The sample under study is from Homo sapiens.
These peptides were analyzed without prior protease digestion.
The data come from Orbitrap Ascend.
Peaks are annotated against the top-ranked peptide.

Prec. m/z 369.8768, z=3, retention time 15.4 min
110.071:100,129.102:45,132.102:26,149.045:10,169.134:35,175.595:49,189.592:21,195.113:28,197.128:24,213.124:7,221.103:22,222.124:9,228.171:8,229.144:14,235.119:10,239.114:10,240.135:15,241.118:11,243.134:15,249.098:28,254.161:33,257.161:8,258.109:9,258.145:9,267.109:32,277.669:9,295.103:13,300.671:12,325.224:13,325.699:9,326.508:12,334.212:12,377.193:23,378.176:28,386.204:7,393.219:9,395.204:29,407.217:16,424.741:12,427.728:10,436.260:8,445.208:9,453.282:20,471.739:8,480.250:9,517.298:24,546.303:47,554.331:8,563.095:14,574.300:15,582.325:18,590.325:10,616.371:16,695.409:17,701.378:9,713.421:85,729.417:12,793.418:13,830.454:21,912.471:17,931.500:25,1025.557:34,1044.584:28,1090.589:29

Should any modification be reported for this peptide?
Modifications to report: none.

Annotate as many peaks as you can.
132.102: y1 | 517.298: y4 | 616.371: y5 | 713.421: y6 | 258.145: b2 | 395.204: b3 | 243.134: y2-H2O | 695.409: y6-H2O | 240.135: b2-H2O | 241.118: b2-NH3 | 377.193: b3-H2O | 378.176: b3-NH3 | 189.592: b3-NH3²⁺ | 574.300: b5-NH3 | 830.454: b7-NH3 | 480.250: b8-NH3²⁺ | 325.224: PVK internal | 386.204: KQE internal | 453.282: PVKQ internal | 582.325: PVKQE internal | 110.071: immonium H

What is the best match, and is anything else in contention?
{"KEHPVKQEL": 0.99}

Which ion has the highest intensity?
m/z 110.071: immonium H, the immonium ion of histidine.

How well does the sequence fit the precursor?
The error is +0.1 ppm relative to the theoretical m/z of 369.8767.

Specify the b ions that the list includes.
b2 and b3.